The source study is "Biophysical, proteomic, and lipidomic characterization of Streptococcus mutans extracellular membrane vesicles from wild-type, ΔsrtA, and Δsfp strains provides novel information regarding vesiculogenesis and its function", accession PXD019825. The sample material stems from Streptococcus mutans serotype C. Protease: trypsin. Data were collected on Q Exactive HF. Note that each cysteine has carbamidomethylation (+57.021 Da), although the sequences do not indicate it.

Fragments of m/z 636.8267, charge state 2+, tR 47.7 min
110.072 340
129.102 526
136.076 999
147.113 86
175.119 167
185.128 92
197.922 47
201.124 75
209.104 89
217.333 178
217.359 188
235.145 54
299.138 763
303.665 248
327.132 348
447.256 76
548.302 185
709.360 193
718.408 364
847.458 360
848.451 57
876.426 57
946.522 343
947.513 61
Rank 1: YYVEGITGGSVK
Chance of being right: 0.99
Not ruled out: nothing close
Precursor error: -0.7 ppm; Bond coverage: 6 of 11; Protein: Sugar ABC transporter permease (IGS65_000885, A0AAX1K3Y6); Protein's organism: Streptococcus mutans; Neutral mass: 1271.639 Da; Order not shown by the fragments: G5-I6, G8-V11
Labelled peaks:
129.10  y1-H2O
136.08  immonium Y
147.11  y1
299.14  a2
327.13  b2
447.26  y5
548.30  y6
718.41  y8
847.46  y9
946.52  y10